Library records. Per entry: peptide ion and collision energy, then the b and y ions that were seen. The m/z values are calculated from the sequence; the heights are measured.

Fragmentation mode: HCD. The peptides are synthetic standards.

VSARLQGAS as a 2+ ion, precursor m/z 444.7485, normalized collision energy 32
[789.421, 1.00] (y8)
[712.410, 0.60] (b7)
[702.389, 0.49] (y7)
[106.050, 0.33] (y1)
[655.389, 0.27] (b6)
[783.447, 0.25] (b8)
[187.108, 0.11] (b2)
[414.246, 0.11] (b4)
[177.087, 0.08] (y2)
[631.352, 0.08] (y6)
[527.330, 0.06] (b5)

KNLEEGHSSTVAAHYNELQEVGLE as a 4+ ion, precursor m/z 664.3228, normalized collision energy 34
[148.060, 1.00] (y1)
[623.290, 0.69] (b17^3)
[934.432, 0.45] (b17^2)
[990.974, 0.45] (b18^2)
[261.145, 0.27] (y2)
[660.985, 0.25] (b18^3)
[1055.003, 0.23] (b19^2)
[1119.525, 0.23] (b20^2)
[703.671, 0.21] (b19^3)
[731.358, 0.13] (b14^2)
[580.276, 0.12] (b16^3)
[869.911, 0.12] (b16^2)
[614.314, 0.10] (b5)
[812.889, 0.10] (b15^2)
[982.459, 0.09] (b9)
[1197.570, 0.09] (b22^2)
[318.166, 0.07] (y3)
[542.257, 0.07] (b10^2)
[448.217, 0.06] (b8^2)
[808.395, 0.06] (b7)
[404.701, 0.05] (b7^2)
[992.474, 0.05] (y18^2)
[591.791, 0.04] (b11^2)
[627.310, 0.04] (b12^2)
[662.828, 0.04] (b13^2)
[417.234, 0.03] (y4)

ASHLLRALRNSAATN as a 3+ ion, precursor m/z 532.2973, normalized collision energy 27
[731.916, 1.00] (b14^2)
[681.392, 0.94] (b13^2)
[133.061, 0.67] (y1)
[234.108, 0.25] (y2)
[650.378, 0.23] (y12^2)
[645.873, 0.22] (b12^2)
[718.908, 0.18] (y13^2)
[593.836, 0.13] (y11^2)
[296.135, 0.06] (b3)
[159.076, 0.04] (b2)
[610.355, 0.04] (b11^2)
[409.219, 0.02] (b4)
[762.424, 0.02] (y14^2)
[305.146, 0.01] (y3)
[339.706, 0.01] (b6^2)
[566.839, 0.01] (b10^2)

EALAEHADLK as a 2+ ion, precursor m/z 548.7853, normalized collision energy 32
[260.197, 1.00] (y2)
[783.400, 0.75] (y7)
[201.087, 0.60] (b2)
[147.113, 0.40] (y1)
[583.320, 0.40] (y5)
[896.484, 0.36] (y8)
[712.362, 0.35] (y6)
[837.374, 0.29] (b8)
[448.745, 0.26] (y8^2)
[446.261, 0.18] (y4)
[314.171, 0.15] (b3)
[392.203, 0.14] (y7^2)
[375.224, 0.10] (y3)
[484.264, 0.10] (y9^2)
[722.347, 0.07] (b7)
[651.310, 0.06] (b6)
[950.458, 0.06] (b9)
[385.208, 0.04] (b4)
[356.685, 0.03] (y6^2)
[967.521, 0.03] (y9)
[292.164, 0.02] (y5^2)

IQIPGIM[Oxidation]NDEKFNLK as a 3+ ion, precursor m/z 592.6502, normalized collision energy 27
[711.358, 1.00] (y12^2)
[242.150, 0.45] (b2)
[767.900, 0.34] (y13^2)
[355.234, 0.07] (b3)
[662.832, 0.03] (y11^2)
[831.930, 0.02] (y14^2)

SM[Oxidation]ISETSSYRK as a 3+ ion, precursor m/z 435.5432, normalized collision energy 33
[640.341, 1.00] (y5)
[235.075, 0.91] (b2)
[553.309, 0.91] (y4)
[741.389, 0.87] (y6)
[479.235, 0.74] (y8^2)
[957.464, 0.70] (y8)
[466.277, 0.40] (y3)
[371.198, 0.37] (y6^2)
[870.432, 0.37] (y7)
[535.777, 0.33] (y9^2)
[147.113, 0.22] (y1)
[277.158, 0.20] (y4^2)
[320.674, 0.19] (y5^2)
[435.719, 0.18] (y7^2)
[348.159, 0.14] (b3)
[303.214, 0.13] (y2)
[233.642, 0.07] (y3^2)
[435.191, 0.06] (b4)
[609.295, 0.04] (y10^2)
[564.233, 0.03] (b5)

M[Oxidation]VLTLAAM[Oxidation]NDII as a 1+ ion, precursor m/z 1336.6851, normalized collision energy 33
[360.195, 1.00] (b3)
[461.243, 0.84] (b4)
[247.111, 0.80] (b2)
[645.364, 0.34] (b6)
[574.327, 0.23] (b5)
[716.401, 0.20] (b7)
[863.437, 0.20] (b8)

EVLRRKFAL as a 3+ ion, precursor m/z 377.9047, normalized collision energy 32
[478.302, 1.00] (y4)
[132.102, 0.61] (y1)
[500.806, 0.49] (b8^2)
[452.298, 0.42] (y7^2)
[501.832, 0.39] (y8^2)
[465.288, 0.34] (b7^2)
[391.753, 0.28] (b6^2)
[395.756, 0.21] (y6^2)
[203.139, 0.10] (y2)
[327.706, 0.09] (b5^2)
[654.405, 0.04] (b5)
[229.118, 0.03] (b2)
[498.303, 0.02] (b4)
[634.404, 0.01] (y5)

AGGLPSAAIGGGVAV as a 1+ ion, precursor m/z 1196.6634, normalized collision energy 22
[1008.547, 1.00] (b13)
[738.414, 0.73] (b9)
[898.499, 0.71] (y11)
[1079.584, 0.56] (b14)
[625.330, 0.26] (b8)
[909.479, 0.18] (b12)
[795.436, 0.17] (b10)
[643.377, 0.15] (y8)
[572.340, 0.14] (y7)
[852.457, 0.13] (b11)
[554.293, 0.08] (b7)
[1068.605, 0.06] (y13)
[714.414, 0.05] (y9)
[1011.583, 0.03] (y12)
[459.256, 0.02] (y6)
[396.224, 0.01] (b5)

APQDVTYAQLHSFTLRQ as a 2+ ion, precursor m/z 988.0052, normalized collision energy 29
[952.487, 1.00] (y16^2)
[1464.759, 0.96] (y12)
[888.469, 0.90] (y7)
[1363.712, 0.84] (y11)
[1001.553, 0.62] (y8)
[1200.648, 0.60] (y10)
[751.410, 0.56] (y6)
[1129.611, 0.56] (y9)
[511.251, 0.54] (b5)
[914.971, 0.48] (b16^2)
[147.076, 0.46] (y1)
[412.183, 0.46] (b4)
[782.418, 0.38] (y13^2)
[1563.828, 0.32] (y13)
[1678.855, 0.30] (y14)
[903.960, 0.28] (y15^2)
[517.309, 0.26] (y4)
[612.299, 0.22] (b6)
[664.378, 0.22] (y5)
[732.883, 0.22] (y12^2)
[1087.542, 0.20] (b10)
[1806.913, 0.20] (y15)
[169.097, 0.16] (b2)
[416.262, 0.16] (y3)
[775.362, 0.16] (b7)
[839.931, 0.16] (y14^2)
[303.178, 0.12] (y2)

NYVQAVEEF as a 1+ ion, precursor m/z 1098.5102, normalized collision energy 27
[576.278, 1.00] (b5)
[377.182, 0.60] (b3)
[278.114, 0.43] (b2)
[675.346, 0.41] (b6)
[505.241, 0.27] (b4)
[804.389, 0.17] (b7)
[722.336, 0.12] (y6)
[933.431, 0.10] (b8)
[166.086, 0.04] (y1)
[424.171, 0.04] (y3)
[523.240, 0.04] (y4)
[295.129, 0.02] (y2)

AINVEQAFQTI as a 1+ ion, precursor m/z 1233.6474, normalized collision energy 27
[726.378, 1.00] (b7)
[873.446, 0.73] (b8)
[1102.553, 0.38] (b10)
[1001.505, 0.37] (b9)
[655.341, 0.35] (b6)
[398.240, 0.22] (b4)
[527.282, 0.21] (b5)
[707.372, 0.18] (y6)
[299.171, 0.14] (b3)
[836.415, 0.07] (y7)
[361.208, 0.04] (y3)
[508.277, 0.04] (y4)
[1049.526, 0.04] (y9)
[579.314, 0.02] (y5)

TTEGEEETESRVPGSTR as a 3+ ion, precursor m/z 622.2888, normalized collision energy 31
[831.882, 1.00] (y15^2)
[767.361, 0.92] (y14^2)
[674.329, 0.27] (y12^2)
[203.103, 0.22] (b2)
[609.807, 0.17] (y11^2)
[545.286, 0.14] (y10^2)
[430.241, 0.11] (y8^2)
[517.273, 0.11] (y5)
[738.850, 0.11] (y13^2)
[882.406, 0.11] (y16^2)
[494.762, 0.03] (y9^2)
[259.140, 0.02] (y5^2)
[616.341, 0.02] (y6)

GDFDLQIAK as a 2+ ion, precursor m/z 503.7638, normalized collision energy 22
[417.740, 1.00] (y7^2)
[687.404, 0.76] (y6)
[834.472, 0.58] (y7)
[572.377, 0.47] (y5)
[173.056, 0.31] (b2)
[218.150, 0.26] (y2)
[459.293, 0.26] (y4)
[147.113, 0.18] (y1)
[331.234, 0.16] (y3)
[435.151, 0.12] (b4)
[320.124, 0.11] (b3)
[548.235, 0.09] (b5)
[475.253, 0.07] (y8^2)
[789.378, 0.07] (b7)
[860.415, 0.06] (b8)
[676.294, 0.05] (b6)